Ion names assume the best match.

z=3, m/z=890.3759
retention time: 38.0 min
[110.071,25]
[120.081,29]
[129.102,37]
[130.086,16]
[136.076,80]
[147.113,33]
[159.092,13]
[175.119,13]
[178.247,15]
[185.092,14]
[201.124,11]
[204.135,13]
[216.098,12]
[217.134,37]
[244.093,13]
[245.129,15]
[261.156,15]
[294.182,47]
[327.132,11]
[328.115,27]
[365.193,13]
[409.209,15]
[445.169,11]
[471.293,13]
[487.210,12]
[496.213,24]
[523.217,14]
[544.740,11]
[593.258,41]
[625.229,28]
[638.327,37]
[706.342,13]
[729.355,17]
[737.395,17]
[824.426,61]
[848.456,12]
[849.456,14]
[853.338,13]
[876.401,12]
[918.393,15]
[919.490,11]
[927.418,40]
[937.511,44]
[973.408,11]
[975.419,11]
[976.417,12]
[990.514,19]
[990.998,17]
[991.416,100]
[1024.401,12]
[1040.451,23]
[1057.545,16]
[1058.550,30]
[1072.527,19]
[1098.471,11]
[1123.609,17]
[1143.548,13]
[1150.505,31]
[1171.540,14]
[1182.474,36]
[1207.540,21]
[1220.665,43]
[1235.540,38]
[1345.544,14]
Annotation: 120.081 imm F; 129.102 y1-H2O; 130.086 y1-NH3; 136.076 imm Y; 147.113 y1; 201.124 a2; 294.182 y2; 409.209 y3; 487.210 b8-H2O++; 496.213 b8++; 523.217 int DPFY; 544.740 b9++; 729.355 b6; 927.418 b8-CH4SO; 973.408 b8-H2O; 991.416 b8; 1171.540 b10-CH4SO; 1207.540 a10; 1235.540 b10
Best match: IDRNETM[Oxidation]DPFYGTSNDIC[Carbamidomethyl]DDFK
Estimated probability: 0.90
Competing matches: none close
Modified residues: oxidation on M7 and carbamidomethylation on C18 | Elemental formula: C112H165N29O43S2 | Theoretical neutral mass: 2668.1057 Da | Precursor error: +0.0 ppm | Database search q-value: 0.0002

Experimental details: The sample was taken from Prevotella intermedia ATCC 25611 = DSM 20706. Sample details: strain: ATCC 25611. The protein sample was treated with trypsin for digestion. Data acquired on Orbitrap Fusion Lumos.